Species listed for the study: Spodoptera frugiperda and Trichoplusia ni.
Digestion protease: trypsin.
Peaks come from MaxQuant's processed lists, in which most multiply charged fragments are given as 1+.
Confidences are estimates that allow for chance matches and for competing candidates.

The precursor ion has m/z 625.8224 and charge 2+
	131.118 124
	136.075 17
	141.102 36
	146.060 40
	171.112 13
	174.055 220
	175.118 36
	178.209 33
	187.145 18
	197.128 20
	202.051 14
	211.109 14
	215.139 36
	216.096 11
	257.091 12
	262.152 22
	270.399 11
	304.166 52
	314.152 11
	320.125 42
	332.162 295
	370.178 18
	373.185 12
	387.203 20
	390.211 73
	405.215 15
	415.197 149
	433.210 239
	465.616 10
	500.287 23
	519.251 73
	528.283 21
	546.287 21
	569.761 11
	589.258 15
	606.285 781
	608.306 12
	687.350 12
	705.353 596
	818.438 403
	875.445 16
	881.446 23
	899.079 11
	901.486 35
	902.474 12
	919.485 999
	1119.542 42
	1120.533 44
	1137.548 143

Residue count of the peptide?
Residues: 10.

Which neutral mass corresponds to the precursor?
By the relation M = (m/z − 1.00728) × 2, M is 1249.630 Da.

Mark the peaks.
m/z 919.485: y8
m/z 606.285: y5
m/z 705.353: y6
m/z 818.438: y7
m/z 332.162: b2
m/z 433.210: b3
m/z 415.197: b3-H2O
m/z 1137.548: y9
m/z 390.211: y3
m/z 519.251: y4
m/z 304.166: a2
m/z 1120.533: y9-NH3
m/z 320.125: internal W[Dioxidation]T
m/z 1119.542: y9-H2O
m/z 215.139: internal TL
m/z 175.118: y1
m/z 901.486: y8-H2O
m/z 262.152: y2
m/z 528.283: b4-H2O
m/z 546.287: b4
m/z 197.128: internal TL-H2O
m/z 187.145: internal TL-CO
m/z 405.215: a3
m/z 589.258: y5-NH3
m/z 687.350: y6-H2O
m/z 373.185: y3-NH3
m/z 314.152: b2-H2O

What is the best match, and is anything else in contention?
1. LW[Dioxidation]TLVSEQSR 90%

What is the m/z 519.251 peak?
The ion y4 accounts for m/z 519.251: the last 4 residues (EQSR), charge 1+.

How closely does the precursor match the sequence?
Against the calculated m/z of 625.8224, the error is 0.0 ppm.

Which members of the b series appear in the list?
b2, b3 and b4.